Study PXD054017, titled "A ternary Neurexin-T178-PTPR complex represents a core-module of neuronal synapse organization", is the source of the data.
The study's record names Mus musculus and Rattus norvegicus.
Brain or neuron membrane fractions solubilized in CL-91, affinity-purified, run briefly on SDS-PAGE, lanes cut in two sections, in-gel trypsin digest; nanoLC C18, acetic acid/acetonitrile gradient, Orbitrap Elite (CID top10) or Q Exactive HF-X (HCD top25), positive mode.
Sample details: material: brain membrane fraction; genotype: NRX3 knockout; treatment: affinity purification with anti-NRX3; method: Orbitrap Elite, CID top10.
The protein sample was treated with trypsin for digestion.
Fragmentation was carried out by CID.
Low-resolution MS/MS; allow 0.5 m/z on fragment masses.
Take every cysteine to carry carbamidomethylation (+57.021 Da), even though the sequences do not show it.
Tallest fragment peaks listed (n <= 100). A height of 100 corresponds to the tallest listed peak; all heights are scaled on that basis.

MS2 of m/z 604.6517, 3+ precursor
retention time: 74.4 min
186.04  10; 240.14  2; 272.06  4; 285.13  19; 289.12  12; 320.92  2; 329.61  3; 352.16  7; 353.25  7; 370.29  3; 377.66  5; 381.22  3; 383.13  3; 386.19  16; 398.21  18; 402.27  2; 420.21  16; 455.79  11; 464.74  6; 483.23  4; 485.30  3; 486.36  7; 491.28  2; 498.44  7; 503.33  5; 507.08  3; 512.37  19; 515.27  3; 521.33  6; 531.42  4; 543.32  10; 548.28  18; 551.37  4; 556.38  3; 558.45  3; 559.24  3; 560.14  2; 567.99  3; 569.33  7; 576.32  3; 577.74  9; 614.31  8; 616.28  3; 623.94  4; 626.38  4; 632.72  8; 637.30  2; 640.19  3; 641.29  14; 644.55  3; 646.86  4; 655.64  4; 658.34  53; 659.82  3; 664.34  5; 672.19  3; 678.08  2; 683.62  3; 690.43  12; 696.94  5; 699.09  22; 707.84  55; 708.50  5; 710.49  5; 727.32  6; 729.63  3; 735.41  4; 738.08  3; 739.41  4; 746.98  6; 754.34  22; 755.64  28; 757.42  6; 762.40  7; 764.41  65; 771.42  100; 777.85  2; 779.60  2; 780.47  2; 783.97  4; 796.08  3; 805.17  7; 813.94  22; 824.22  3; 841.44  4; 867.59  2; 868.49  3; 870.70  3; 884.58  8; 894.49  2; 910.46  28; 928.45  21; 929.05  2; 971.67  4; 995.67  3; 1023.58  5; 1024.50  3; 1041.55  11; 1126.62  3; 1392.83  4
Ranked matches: unassigned